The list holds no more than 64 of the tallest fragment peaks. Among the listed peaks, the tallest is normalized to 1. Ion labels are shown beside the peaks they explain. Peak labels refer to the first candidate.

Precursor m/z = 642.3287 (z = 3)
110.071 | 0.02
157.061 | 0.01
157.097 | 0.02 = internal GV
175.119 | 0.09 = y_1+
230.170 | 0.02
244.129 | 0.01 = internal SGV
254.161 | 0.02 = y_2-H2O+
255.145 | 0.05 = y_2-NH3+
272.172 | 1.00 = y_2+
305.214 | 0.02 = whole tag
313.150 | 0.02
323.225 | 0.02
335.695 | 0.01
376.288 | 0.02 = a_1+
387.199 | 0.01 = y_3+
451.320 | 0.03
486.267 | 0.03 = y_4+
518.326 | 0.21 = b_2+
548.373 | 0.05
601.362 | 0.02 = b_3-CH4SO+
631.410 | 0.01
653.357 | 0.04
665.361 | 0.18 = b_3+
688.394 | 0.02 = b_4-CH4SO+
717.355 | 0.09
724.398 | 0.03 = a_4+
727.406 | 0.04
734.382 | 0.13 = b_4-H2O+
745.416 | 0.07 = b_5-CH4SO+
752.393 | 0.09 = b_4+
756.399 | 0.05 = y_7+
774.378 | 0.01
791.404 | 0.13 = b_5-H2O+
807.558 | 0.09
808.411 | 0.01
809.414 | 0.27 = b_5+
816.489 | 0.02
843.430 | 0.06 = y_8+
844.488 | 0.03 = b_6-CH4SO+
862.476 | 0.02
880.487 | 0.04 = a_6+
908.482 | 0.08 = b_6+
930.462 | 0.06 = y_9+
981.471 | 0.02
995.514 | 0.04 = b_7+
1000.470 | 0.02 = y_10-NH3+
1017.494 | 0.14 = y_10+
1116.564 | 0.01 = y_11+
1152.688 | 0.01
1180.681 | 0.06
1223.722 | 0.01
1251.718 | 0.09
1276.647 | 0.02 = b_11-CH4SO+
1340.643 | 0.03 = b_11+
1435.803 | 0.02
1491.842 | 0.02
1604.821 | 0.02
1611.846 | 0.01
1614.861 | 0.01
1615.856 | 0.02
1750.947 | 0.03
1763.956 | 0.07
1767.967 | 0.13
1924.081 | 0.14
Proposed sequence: (+304.21)-VNM(+15.99)SGVSSSNGVVDPR (almost certain)
Modified residues: a TMTpro tag on the N-terminus and oxidation on M3
Chemical formula: C72[13C]7H134N22[15N]2O29S
Bond coverage: 13 of 15
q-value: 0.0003
Observed mass: 1923.964 Da
Stretches of unproven order: V1-N2, N10-G11

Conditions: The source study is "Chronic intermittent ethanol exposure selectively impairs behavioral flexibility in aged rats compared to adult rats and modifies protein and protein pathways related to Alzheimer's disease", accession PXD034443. The sample under study is from Rattus norvegicus. Conditions of this sample: material: hippocampus; time: young adult (8 weeks old at start); tmt mix: ethanol gavage and water gavage rats; fraction: 19. Peptides were produced with trypsin as the protease. The experiment used Q Exactive HF as its mass spectrometer.